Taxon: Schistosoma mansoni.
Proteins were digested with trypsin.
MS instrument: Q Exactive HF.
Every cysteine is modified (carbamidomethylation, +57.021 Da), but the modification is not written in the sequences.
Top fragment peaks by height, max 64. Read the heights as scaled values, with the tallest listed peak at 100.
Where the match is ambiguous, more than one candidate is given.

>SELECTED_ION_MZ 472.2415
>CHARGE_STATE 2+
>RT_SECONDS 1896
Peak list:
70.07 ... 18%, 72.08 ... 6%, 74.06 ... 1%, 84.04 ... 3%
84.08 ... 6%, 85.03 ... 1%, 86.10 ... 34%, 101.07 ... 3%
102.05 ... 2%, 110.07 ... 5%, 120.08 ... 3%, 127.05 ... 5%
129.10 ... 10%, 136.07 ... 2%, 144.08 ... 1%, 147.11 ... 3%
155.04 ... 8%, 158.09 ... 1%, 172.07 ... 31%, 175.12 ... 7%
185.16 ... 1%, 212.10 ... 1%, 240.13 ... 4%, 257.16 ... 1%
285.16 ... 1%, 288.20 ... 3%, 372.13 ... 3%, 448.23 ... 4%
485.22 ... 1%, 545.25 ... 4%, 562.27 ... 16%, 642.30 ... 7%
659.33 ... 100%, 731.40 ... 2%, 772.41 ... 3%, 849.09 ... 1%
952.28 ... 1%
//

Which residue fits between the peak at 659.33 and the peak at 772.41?
The distance between the peaks is 113.08, which fits the residue mass of leucine or isoleucine (L/I), 113.08.

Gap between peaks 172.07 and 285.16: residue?
Subtraction gives 113.09, which matches the residue mass of leucine or isoleucine (L/I) (113.08).

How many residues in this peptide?
8 amino acid residues.

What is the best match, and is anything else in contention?
GNLPNCLR
Confidence: 0.99

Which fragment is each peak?
| m/z | ion |
|---|---|
| 659.33 | y5 |
| 86.10 | immonium L/I |
| 172.07 | b2 |
| 70.07 | immonium P |
| 562.27 | y4 |
| 155.04 | b2-NH3 |
| 175.12 | y1 |
| 642.30 | y5-NH3 |
| 448.23 | y3 |
| 545.25 | y4-NH3 |
| 288.20 | y2 |
| 772.41 | y6 |
| 372.13 | internal-PNC |
| 257.16 | a3 |
| 212.10 | internal-PN |
| 158.09 | y1-NH3 |
| 485.22 | internal-LPNC |
| 144.08 | a2 |
| 285.16 | b3 |

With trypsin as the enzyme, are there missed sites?
None.

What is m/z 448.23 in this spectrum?
Ion: y3. m/z: 448.23. Corresponds to the last 3 residues (CLR), charge 1+.

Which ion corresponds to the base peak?
Peak at m/z 659.33, assigned y5: the last 5 residues (PNCLR), charge 1+.